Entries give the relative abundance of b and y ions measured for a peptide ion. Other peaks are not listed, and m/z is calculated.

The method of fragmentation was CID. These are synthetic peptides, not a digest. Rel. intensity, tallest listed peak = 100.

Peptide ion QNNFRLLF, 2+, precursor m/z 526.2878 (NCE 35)
166.086 16 y1
243.109 11 b2
279.170 12 y2
330.664 2 b5++
348.216 2 y5++
357.152 3 b3
387.206 21 b6++
392.254 5 y3
405.237 3 y6++
443.748 100 b7++
462.259 4 y7++
504.220 14 b4
548.355 17 y4
660.321 6 b5
695.424 8 y5
773.405 18 b6
809.467 20 y6
886.489 14 b7
923.510 2 y7

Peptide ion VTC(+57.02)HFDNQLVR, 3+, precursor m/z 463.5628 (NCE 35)
175.119 4 y1
201.123 12 b2
249.610 3 b4++
258.169 1 y4++
274.187 27 y2
315.190 2 y5++
372.704 2 y6++
380.658 11 b6++
387.271 54 y3
437.679 12 b7++
446.238 23 y7++
498.213 4 b4
501.709 30 b8++
514.767 4 y8++
515.330 14 y4
558.251 7 b9++
594.783 100 y9++
607.785 1 b10++
629.373 6 y5
645.281 68 b5
744.400 2 y6
760.308 4 b6
874.351 2 b7
891.468 2 y7
1002.410 2 b8

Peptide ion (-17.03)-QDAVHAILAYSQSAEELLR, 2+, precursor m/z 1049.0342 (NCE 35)
401.287 5 y3
516.770 2 y9++
530.330 8 y4
534.231 67 b5
605.268 87 b6
659.372 6 y5
690.362 14 y12++
718.352 79 b7
719.852 36 b14++
730.409 9 y6
817.441 19 y7
831.436 60 b8
848.894 5 b16++
850.952 16 y15++
900.486 8 y16++
902.473 50 b9
905.436 2 b17++
936.005 6 y17++
945.500 12 y8
961.978 4 b18++
1032.532 56 y9
1065.536 13 b10
1152.568 4 b11
1195.595 77 y10
1266.632 92 y11
1280.627 5 b12
1367.659 3 b13
1379.717 100 y12
1438.696 1 b14
1492.801 41 y13
1563.838 30 y14
1567.739 4 b15
1696.781 3 b16
1700.897 3 y15
1809.865 2 b17
1922.949 4 b18

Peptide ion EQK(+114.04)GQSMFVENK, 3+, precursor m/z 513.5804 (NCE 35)
245.137 4 y4++
250.627 1 b3++
258.108 2 b2
261.156 10 y2
279.138 2 b4++
318.671 16 y5++
343.167 2 b5++
384.191 13 y6++
386.683 2 b6++
390.198 15 y3
427.707 12 y7++
452.203 8 b7++
489.267 50 y4
491.737 7 y8++
500.246 3 b3
525.737 2 b8++
557.268 5 b4
575.271 3 b9++
636.335 100 y5
639.793 8 b10++
641.316 16 y10++
685.326 2 b5
696.814 4 b11++
705.346 3 y11++
767.376 14 y6
854.408 15 y7
903.399 1 b7

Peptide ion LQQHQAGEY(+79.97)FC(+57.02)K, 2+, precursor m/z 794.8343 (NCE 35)
242.150 5 b2
307.143 13 y2
370.208 13 b3
442.156 2 y6++
446.717 10 b8++
454.212 22 y3
507.267 19 b4
541.704 1 y8++
568.232 8 b9++
610.234 13 y9++
635.326 57 b5
641.766 9 b10++
674.263 7 y10++
697.242 50 y4
706.363 46 b6
721.782 25 b11++
738.292 14 y11++
763.385 48 b7
826.284 11 y5
883.306 92 y6
892.427 35 b8
954.343 100 y7
1082.401 5 y8
1135.457 25 b9
1219.460 69 y9
1282.525 35 b10
1347.519 2 y10
1442.556 19 b11